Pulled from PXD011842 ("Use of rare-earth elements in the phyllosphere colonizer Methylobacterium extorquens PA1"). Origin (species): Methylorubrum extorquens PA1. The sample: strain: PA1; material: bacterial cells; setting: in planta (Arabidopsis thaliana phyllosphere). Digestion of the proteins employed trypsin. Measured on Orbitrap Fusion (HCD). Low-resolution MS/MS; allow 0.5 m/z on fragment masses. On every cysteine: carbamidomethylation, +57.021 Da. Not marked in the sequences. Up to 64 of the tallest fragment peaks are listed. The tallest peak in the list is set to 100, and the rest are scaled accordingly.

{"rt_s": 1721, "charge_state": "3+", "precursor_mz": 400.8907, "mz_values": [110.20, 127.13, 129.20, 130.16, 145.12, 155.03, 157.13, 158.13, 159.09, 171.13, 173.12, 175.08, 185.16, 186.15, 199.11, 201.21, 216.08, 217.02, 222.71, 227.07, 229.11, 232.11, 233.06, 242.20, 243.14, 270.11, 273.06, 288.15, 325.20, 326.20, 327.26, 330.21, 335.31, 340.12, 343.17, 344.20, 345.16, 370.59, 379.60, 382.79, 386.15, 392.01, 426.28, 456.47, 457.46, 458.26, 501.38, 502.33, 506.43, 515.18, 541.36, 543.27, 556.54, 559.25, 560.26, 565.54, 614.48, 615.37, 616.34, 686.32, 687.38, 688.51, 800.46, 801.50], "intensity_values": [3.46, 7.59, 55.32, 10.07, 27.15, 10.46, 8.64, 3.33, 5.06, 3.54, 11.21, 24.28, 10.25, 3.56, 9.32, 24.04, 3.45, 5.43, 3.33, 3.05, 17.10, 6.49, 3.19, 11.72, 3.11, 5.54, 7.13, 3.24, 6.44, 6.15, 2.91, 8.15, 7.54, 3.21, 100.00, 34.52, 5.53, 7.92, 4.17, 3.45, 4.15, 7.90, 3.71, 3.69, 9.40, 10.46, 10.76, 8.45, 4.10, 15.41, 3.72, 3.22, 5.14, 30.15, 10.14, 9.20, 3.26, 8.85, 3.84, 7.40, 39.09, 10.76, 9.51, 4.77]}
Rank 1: ATDLLKTDPAR
Estimated confidence: 0.99
Chemical formula: C51H89N15O18; Calculated monoisotopic mass: 1199.6510 Da; Precursor error: -0.6 ppm; Cleavages seen: 9 of 10; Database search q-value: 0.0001; Order not shown by the fragments: P9-A10
Labelled peaks: 145.12 a2; 155.03 b2-H2O; 157.13 y1-H2O; 173.12 b2; 175.08 y1; 201.21 b4++; 229.11 y2-NH3; 270.11 b3-H2O; 288.15 b3; 325.20 y3-H2O; 343.17 y3; 457.46 y8++; 458.26 y4; 515.18 y9++; 559.25 y5; 560.26 y5 13C; 565.54 y10++; 687.38 y6; 688.51 y6 13C; 800.46 y7; 801.50 y7 13C